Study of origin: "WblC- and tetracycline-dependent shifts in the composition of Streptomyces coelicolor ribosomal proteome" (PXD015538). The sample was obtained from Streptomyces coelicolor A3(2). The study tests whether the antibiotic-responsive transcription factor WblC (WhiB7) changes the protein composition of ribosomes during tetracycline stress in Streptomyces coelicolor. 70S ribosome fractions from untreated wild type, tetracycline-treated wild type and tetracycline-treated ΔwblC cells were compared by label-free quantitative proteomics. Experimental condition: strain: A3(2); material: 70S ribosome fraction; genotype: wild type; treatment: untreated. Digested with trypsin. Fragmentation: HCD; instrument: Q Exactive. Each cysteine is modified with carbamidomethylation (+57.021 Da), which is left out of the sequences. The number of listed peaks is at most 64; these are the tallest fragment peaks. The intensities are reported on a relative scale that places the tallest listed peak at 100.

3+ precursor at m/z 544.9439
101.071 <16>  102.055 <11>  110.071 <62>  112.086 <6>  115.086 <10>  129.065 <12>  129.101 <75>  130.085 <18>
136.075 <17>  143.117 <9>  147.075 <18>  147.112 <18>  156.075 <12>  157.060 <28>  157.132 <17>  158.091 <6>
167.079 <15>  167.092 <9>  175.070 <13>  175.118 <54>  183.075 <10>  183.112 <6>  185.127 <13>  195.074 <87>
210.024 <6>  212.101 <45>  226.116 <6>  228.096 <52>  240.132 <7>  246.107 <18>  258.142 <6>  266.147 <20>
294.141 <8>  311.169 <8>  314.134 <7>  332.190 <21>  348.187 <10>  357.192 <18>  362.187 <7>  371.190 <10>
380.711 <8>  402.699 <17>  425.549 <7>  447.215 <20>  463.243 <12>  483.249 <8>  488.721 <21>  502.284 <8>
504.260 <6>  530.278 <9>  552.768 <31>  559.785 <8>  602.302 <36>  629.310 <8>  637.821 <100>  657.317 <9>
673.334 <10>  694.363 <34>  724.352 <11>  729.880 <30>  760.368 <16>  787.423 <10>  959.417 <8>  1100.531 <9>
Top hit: SSAIAVKGDREQTDR (near certain, 99%)
Modifications: none
Molecular formula: C65H113N23O26
Bond coverage: 8 of 14
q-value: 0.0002
From protein: histidine kinase (cvnA1, O86525)
Organism: Streptomyces coelicolor
Residues the ladder does not order: G8-D9, R10-D14
Identified fragments: 101.071 imm Q, 102.055 imm E, 112.086 imm R-NH3, 147.075 a2, 157.060 b2-H2O, 158.091 y1-NH3, 175.070 b2, 175.118 y1, 228.096 b3-H2O, 246.107 b3, 402.699 y6++, 463.243 y12+++, 488.721 y8++, 552.768 y9++, 602.302 y10++, 629.310 y11-NH3++, 637.821 y11++, 694.363 y12++, 729.880 y13++, 959.417 y8-NH3